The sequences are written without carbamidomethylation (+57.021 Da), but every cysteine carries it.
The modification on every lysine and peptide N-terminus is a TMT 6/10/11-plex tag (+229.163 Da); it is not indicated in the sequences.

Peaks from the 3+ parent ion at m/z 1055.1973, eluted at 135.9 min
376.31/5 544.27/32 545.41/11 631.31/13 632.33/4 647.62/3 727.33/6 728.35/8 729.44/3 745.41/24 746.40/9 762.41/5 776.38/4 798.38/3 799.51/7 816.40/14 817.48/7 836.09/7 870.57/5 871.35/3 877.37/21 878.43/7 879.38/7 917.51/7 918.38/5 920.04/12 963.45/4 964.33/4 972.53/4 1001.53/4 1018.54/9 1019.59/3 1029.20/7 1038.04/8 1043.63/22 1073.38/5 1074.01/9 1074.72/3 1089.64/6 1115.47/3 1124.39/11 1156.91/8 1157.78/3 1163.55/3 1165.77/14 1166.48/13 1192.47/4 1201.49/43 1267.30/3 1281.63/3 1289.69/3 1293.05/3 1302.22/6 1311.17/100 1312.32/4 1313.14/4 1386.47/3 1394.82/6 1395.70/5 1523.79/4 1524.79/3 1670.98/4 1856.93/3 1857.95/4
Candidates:
#1 GEQMTTPGSYIEFSVSMATTANSPAK | almost certain
Modified residues: only the fixed ones; Molecular formula: C131[13C]8H221N31[15N]2O46S2; Theoretical neutral mass: 3162.5619 Da; Precursor error: +2.6 ppm; Matched intensity: 57%; Cleavages seen: 14 of 25; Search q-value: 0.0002; Source protein: Tenascin (PAPYR_951, A0ABQ8UT77); Position in protein: 2601-2626; Organism: Paratrimastix pyriformis; Observed mass: 3162.570 Da; Order not shown by the fragments: G1-T5, P7-Y10, I11-E12, S14-V15, S23-A25
Peak labels:
* 1201.49 = b21-H2O 2+
* 544.27 = b3 or y3
* 745.41 = y5
* 877.37 = b6
* 1165.77 = b20-H2O 2+
* 816.40 = y6
* 631.31 = y4
* 920.04 = b15-H2O 2+
* 1124.39 = b19 2+
* 746.40 = y5 isotope
* 1018.54 = y8
* 728.35 = y5-NH3
* 1038.04 = b17 2+
* 878.43 = b6 isotope
* 917.51 = y7
* 817.48 = y6 isotope
* 799.51 = y6-NH3
* 836.09 = b13 2+
* 727.33 = y5-H2O
* 1089.64 = y9
* 376.31 = y1
* 1073.38 = b18 2+
* 918.38 = y7 isotope
* 870.57 = b14-H2O 2+
* 1001.53 = y8-NH3
* 963.45 = b16-H2O 2+
* 632.33 = y4 isotope
* 1523.79 = b12
* 972.53 = b16 2+
* 1857.95 = b15 isotope
* 776.38 = b5
* 1289.69 = y11-H2O
* 1856.93 = b15
* 1019.59 = y8 isotope
* 798.38 = y6-H2O
* 1524.79 = b12 isotope
* 1281.63 = b10
* 729.44 = y5-NH3 isotope

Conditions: Sample organism: Paratrimastix pyriformis. Sample details: material: cells; tmt channels: differential centrifugation subcellular fractions (LOPIT). The proteins underwent trypsin digestion. MS instrument: Orbitrap Fusion | fragmentation: CID. Fragment masses are of low resolution, good to about 0.5 m/z.